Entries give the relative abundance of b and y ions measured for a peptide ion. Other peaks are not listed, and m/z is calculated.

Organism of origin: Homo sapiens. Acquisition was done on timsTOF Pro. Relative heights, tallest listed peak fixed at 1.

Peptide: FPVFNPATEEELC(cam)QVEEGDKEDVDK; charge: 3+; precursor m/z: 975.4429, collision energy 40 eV
BEGIN PEAKS
  344.197 0.300 b3
  605.278 0.419 y5
  605.308 0.200 b5
  733.373 0.400 y6
  773.398 0.638 b7
  775.836 0.688 y13++
  905.421 0.413 y8
  1003.488 0.325 b9
  1025.942 0.456 y17++
  1132.531 0.519 b10
  1160.510 0.556 y20++
  1160.526 1.000 b20++
  1163.506 0.406 y10
  1217.532 0.425 y21++
  1262.575 0.344 y11
  1291.066 0.488 y22++
  1390.633 0.219 y12
  1550.664 0.600 y13
END PEAKS

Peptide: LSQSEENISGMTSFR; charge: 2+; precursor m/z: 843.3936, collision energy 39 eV
BEGIN PEAKS
  409.219 0.307 y3
  416.214 0.417 b4
  674.299 0.297 b6
  698.329 0.266 y6
  785.361 1.000 y7
  788.342 0.302 b7
  898.445 0.156 y8
  901.426 0.391 b8
  1012.488 0.312 y9
  1141.531 0.214 y10
  1176.520 0.297 b11
  1270.573 0.323 y11
  1357.605 0.057 y12
END PEAKS

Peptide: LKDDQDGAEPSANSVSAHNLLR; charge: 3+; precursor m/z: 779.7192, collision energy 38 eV
BEGIN PEAKS
  357.213 0.665 b3
  358.167 0.353 b6++
  455.267 0.665 y8++
  472.240 0.393 b4
  515.330 0.497 y4
  555.804 0.670 y10++
  591.323 0.387 y11++
  652.389 0.804 y5
  683.365 0.370 y13++
  714.815 0.844 b14++
  715.326 0.670 b6
  723.426 0.566 y6
  747.887 0.457 y14++
  810.458 1.000 y7
  811.916 0.561 y16++
  843.384 0.589 b8
  869.429 0.757 y17++
  909.526 0.434 y8
  972.427 0.318 b9
  996.559 0.769 y9
  1048.486 0.676 y20++
  1069.480 0.688 b10
  1156.512 0.335 b11
  1181.639 0.358 y11
  1227.549 0.549 b12
END PEAKS

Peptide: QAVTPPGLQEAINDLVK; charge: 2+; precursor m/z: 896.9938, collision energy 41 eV
BEGIN PEAKS
  246.181 0.464 y2
  299.171 0.608 b3
  400.219 1.000 b4
  474.292 0.508 y4
  497.272 0.525 b5
  588.335 0.376 y5
  701.419 0.354 y6
  764.430 0.370 b8
  772.456 0.276 y7
  901.499 0.254 y8
  1029.557 0.365 y9
  1142.642 0.657 y10
  1199.663 0.321 y11
  1296.716 0.304 y12
  1393.769 0.475 y13
  1494.816 0.072 y14
  1593.885 0.276 y15
END PEAKS

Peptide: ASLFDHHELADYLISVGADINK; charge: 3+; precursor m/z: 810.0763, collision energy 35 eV
BEGIN PEAKS
  458.759 0.878 y9++
  469.212 0.503 b8++
  489.267 0.568 y4
  534.256 0.468 b5
  560.304 0.719 y5
  561.272 0.792 b10++
  596.832 0.698 y11++
  617.325 0.619 y6
  618.786 1.000 b11++
  671.315 0.611 b6
  700.318 0.849 b12++
  716.394 0.460 y7
  746.406 0.094 y14++
  756.859 0.151 b13++
  803.426 0.748 y8
  808.374 0.453 b7
  813.402 0.748 b14++
  856.918 0.554 b15++
  916.510 0.266 y9
  934.963 0.511 b17++
  937.416 0.863 b8
  1029.594 0.626 y10
  1050.500 0.806 b9
  1399.628 0.540 b12
END PEAKS

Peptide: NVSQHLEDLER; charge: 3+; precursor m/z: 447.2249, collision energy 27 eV
BEGIN PEAKS
  304.162 0.826 y2
  417.246 0.928 y3
  456.233 1.000 y7++
  520.262 0.575 y8++
  532.273 0.646 y4
  563.778 0.509 y9++
  661.315 0.826 y5
  774.399 0.479 y6
  911.458 0.437 y7
END PEAKS

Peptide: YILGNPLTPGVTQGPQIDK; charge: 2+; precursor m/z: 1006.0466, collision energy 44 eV
BEGIN PEAKS
  390.239 1.000 b3
  447.260 0.545 b4
  561.303 0.793 b5
  600.335 0.380 y5
  657.357 0.694 y6
  658.356 0.769 b6
  771.440 0.620 b7
  785.415 0.463 y7
  872.488 0.818 b8
  886.463 0.521 y8
  1139.605 0.570 y11
  1240.653 0.281 y12
  1354.737 0.364 b13
  1450.790 0.430 y14
  1621.854 0.165 y16
END PEAKS

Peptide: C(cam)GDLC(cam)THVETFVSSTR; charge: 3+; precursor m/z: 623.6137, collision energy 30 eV
BEGIN PEAKS
  218.059 0.373 b2
  276.167 0.458 y2
  363.199 0.498 y3
  422.657 0.458 b7++
  446.170 0.342 b4
  450.231 1.000 y4
  513.267 0.387 y9++
  536.713 0.338 b9++
  549.299 0.271 y5
  581.796 0.604 y10++
  587.237 0.427 b10++
  632.320 0.365 y11++
  696.367 0.578 y6
  712.335 0.276 y12++
  753.821 0.471 b13++
  768.877 0.387 y13++
  797.415 0.453 y7
  826.391 0.271 y14++
  844.308 0.431 b7
  854.902 0.582 y15++
  926.458 0.476 y8
  1025.526 0.173 y9
  1162.585 0.040 y10
  1173.466 0.244 b10
  1263.633 0.249 y11
END PEAKS

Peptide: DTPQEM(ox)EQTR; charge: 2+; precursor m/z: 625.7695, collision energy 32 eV
BEGIN PEAKS
  404.225 0.952 y3
  533.268 0.171 y4
  571.236 0.857 b5
  680.303 0.590 y5
  809.346 0.562 y6
  937.404 0.924 y7
  1034.457 1.000 y8
END PEAKS

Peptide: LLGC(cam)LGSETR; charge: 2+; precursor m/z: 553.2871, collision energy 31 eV
BEGIN PEAKS
  549.263 1.000 y5
  662.347 0.398 y6
  822.377 0.469 y7
  879.399 0.541 y8
  992.483 0.377 y9
END PEAKS

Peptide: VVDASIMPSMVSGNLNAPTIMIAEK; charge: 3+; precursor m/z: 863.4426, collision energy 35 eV
BEGIN PEAKS
  276.155 0.759 y2
  314.171 0.621 b3
  347.193 0.814 y3
  385.208 0.559 b4
  451.754 0.593 y8++
  460.277 0.421 y4
  472.240 0.379 b5
  585.324 1.000 b6
  591.317 0.572 y5
  600.836 0.062 y11++
  704.401 0.359 y6
  716.365 0.435 b7
  729.885 0.531 y14++
  779.419 0.890 y15++
  805.449 0.579 y7
  900.450 0.393 b9
  902.502 0.145 y8
  936.982 0.786 y18++
  973.539 0.648 y9
  1002.502 0.421 y19++
  1031.490 0.290 b10
  1059.044 0.579 y20++
  1087.582 0.689 y10
  1130.558 0.455 b11
  1200.666 0.193 y11
  1274.612 0.234 b13
  1314.709 0.062 y12
  1388.655 0.552 b14
  1458.762 0.124 y14
  1501.739 0.345 b15
END PEAKS